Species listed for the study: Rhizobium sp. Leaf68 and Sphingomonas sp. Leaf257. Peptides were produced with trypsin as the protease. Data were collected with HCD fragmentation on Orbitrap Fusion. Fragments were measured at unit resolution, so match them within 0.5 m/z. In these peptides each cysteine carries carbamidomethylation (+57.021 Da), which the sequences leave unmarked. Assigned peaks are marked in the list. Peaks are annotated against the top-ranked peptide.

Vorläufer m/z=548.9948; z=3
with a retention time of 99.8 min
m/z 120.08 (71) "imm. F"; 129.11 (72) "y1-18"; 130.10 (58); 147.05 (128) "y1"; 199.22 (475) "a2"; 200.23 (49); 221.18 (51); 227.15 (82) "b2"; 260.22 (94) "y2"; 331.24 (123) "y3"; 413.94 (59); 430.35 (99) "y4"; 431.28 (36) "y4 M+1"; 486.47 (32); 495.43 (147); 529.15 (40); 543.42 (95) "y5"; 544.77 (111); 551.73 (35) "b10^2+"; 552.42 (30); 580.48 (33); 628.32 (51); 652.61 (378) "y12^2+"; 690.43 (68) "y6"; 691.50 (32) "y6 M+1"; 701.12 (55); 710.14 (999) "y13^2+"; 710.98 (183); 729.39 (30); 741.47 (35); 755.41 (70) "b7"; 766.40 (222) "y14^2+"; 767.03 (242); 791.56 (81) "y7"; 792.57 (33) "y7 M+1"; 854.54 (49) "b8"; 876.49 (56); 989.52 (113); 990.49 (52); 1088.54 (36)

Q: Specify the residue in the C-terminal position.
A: Residue: lysine (K).

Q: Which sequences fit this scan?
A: IIDGREAVTFLVALK
Confidence in the match: 99%

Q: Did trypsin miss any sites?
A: 1: after R5.

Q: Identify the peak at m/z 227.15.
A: The signal at m/z 227.15 corresponds to b2, namely the first 2 residues (II), charge 1+.

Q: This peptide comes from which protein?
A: Dihydrolipoyllysine-residue succinyltransferase component of 2-oxoglutarate dehydrogenase complex (NS258_14230, A0A147J674, Sphingomonas sanguinis), residues 387 to 401; number of other genes with the same peptide: 3.

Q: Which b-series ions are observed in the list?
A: b2, b7, b8 and b10.